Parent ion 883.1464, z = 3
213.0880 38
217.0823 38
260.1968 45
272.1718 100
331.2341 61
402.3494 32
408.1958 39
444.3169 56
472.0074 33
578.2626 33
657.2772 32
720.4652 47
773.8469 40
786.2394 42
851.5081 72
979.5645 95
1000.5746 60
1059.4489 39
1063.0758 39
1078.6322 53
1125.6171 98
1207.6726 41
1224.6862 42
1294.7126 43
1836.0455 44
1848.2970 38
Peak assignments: y2 +LK 260.1968, y3 +A 331.2341, y4 +L 444.3169, y6 +YL 720.4652, y7 +M 851.5081, y8 +Q 979.5645, y9 +V 1078.6322, y10 +E 1207.6726, y11 +S 1294.7126, b11 1125.6171, b12 +V 1224.6862, int PD 213.0880, int ES 217.0823, int MYL 408.1958
Possible peptides: {"KLILAGPDSTEVESEVQMYLLALK": "high"}
Elemental formula: C119H199N27O38S
Error: -0.6 ppm
Bonds covered: 11 of 23
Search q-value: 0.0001
Taxon: Sparus aurata
Measured neutral mass: 2646.417 Da
Order not shown by the fragments: K1-E11, Y19-L20, L23-K24

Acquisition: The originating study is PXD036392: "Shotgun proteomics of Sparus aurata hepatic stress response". In terms of species, the sample is from Sparus aurata. Sample conditions: material: liver; trial: overcrowding; time: 54 days. Protease for the digest: trypsin. Analysis was carried out on Q Exactive.